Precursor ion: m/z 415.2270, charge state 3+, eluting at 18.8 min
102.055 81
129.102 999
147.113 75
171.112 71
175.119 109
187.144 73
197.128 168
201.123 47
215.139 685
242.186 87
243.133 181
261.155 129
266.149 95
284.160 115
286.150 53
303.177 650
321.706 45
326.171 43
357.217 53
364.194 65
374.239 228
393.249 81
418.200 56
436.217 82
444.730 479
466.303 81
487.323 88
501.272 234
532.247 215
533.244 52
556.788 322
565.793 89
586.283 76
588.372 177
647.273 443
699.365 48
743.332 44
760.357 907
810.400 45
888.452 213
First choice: LEIKLDNDQR
Conf.: very strong
Runners-up: none found
Modifications: none
Calculated mass: 1242.6568 Da
Mass error: +1.9 ppm
Backbone bonds with an ion: 9 of 9
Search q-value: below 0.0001
Protein match: Non-specific serine/threonine protein kinase (Amuc_1769, B2UMN1)
Protein's organism: Akkermansia muciniphila
Measured neutral mass: 1242.659 Da
Order taken from the database: none
Explained peaks:
102.055 81 Imm-E
129.102 999 n/a
147.113 75 n/a
171.112 71 n/a
175.119 109 y(1)
187.144 73 n/a
197.128 168 n/a
201.123 47 n/a
215.139 685 a(2)
242.186 87 internal-IK
243.133 181 b(2)
261.155 129 n/a
266.149 95 n/a
284.160 115 n/a
286.150 53 y(2)-NH3
303.177 650 y(2)
321.706 45 n/a
326.171 43 n/a
357.217 53 n/a
364.194 65 n/a
374.239 228 n/a
393.249 81 n/a
418.200 56 y(3)
436.217 82 y(7)-NH3++
444.730 479 y(7)++
466.303 81 b(4)-H2O
487.323 88 n/a
501.272 234 y(8)++
532.247 215 y(4)
533.244 52 n/a
556.788 322 y(9)-H2O++
565.793 89 y(9)++
586.283 76 n/a
588.372 177 n/a
647.273 443 y(5)
699.365 48 n/a
743.332 44 y(6)-NH3
760.357 907 y(6)
810.400 45 n/a
888.452 213 y(7)

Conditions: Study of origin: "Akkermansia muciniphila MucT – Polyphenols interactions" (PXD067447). The sample is from Akkermansia muciniphila ATCC BAA-835. The sample: strain: MucT (ATCC BAA-835); material: cells; medium: basal medium; treatment: vehicle control; time: 21 h. Enzyme: trypsin. Spectra were recorded on Orbitrap Exploris 480 using HCD fragmentation.